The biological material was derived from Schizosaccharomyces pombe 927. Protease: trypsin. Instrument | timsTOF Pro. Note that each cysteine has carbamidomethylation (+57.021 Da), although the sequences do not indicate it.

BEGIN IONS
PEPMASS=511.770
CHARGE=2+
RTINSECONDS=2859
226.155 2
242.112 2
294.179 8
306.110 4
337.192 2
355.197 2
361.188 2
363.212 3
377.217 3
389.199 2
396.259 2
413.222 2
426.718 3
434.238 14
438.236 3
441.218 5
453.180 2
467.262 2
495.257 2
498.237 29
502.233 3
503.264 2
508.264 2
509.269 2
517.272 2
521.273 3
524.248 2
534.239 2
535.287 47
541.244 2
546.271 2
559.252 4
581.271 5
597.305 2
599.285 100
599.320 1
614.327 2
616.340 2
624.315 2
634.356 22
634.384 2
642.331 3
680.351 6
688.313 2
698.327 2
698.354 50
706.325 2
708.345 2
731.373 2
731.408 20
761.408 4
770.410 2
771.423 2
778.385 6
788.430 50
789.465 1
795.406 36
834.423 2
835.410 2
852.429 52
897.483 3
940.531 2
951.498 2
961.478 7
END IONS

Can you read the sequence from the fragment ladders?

Charge 2+ and m/z 511.770 put the neutral mass of the precursor at 1021.525 Da.

With water plus a proton (19.018) as the starting point, the y ladder from the C-terminus reads:
y2 294.179: +275.161 = a gap consistent with F + K
y3 441.218: +147.039 = M(+15.99)
y4 498.237: +57.019 = G
y5 599.285: +101.048 = T
y6 698.354: +99.069 = V
y7 795.406: +97.052 = P
y8 852.429: +57.023 = G
y9 951.498: +99.069 = V
Remaining mass between the last y ion and MH+: 71.03 = A

These steps get as far as AVGPVTGM[Oxidation][275.161], leaving the gaps open.

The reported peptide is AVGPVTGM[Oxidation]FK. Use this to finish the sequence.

FK accounts for the 275.161 gap (calc. 275.163).
Peptide mass: 1021.527 Da (calculated).

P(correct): 99%
Explained peaks:
ion	m/z
y2	294.179
y3	441.218
y4	498.237
y5	599.285
y6	698.354
y7	795.406
y8	852.429
y8²⁺	426.718
y9	951.498
y3-CH4SO	377.217
y4-CH4SO	434.238
y5-CH4SO	535.287
y5-H2O	581.271
y6-CH4SO	634.356
y7-CH4SO	731.408
y7-NH3	778.385
y7-H2O²⁺	389.199
y8-CH4SO	788.430
y8-H2O	834.423
y8-NH3	835.410
int(TGM[Oxidation])	306.110
int(GPVT)	355.197
int(TGM[Oxidation]F)	453.180
int(PVTGM[Oxidation])	502.233